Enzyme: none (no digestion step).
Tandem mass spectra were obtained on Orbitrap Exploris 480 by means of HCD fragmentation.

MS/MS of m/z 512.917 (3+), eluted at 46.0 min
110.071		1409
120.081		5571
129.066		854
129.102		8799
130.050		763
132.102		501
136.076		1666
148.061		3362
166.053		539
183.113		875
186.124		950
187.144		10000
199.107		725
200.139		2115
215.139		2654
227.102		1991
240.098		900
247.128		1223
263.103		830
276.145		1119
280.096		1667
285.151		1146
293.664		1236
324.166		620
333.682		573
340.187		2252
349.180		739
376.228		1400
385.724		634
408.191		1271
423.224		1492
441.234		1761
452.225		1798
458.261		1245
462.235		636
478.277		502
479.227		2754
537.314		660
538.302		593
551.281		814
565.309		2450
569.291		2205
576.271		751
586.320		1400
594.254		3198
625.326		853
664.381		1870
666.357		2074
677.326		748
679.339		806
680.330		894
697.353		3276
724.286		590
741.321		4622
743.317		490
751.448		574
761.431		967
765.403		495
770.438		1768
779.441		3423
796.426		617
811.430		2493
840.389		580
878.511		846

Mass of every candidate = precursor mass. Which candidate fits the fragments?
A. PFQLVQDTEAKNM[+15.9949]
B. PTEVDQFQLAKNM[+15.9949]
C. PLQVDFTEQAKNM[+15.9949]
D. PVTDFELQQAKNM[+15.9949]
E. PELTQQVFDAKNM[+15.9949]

E, sequence PELTQQVFDAKNM[+15.9949].

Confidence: 0.99
Explained peaks: 166.053 -> y1 +M[+15.9949] | 280.096 -> y2 +N | 408.191 -> y3 +K | 479.227 -> y4 +A | 594.254 -> y5 +D | 741.321 -> y6 +F | 840.389 -> y7 +V | 227.102 -> b2 +PE | 340.187 -> b3 +L | 441.234 -> b4 +T | 569.291 -> b5 +Q | 697.353 -> b6 +Q | 796.426 -> b7 +V | 677.326 -> y6-CH4SO | 423.224 -> b4-H2O | 551.281 -> b5-H2O | 679.339 -> b6-H2O | 680.330 -> b6-NH3 | 199.107 -> a2 | 462.235 -> FDAK internal | 120.081 -> immonium F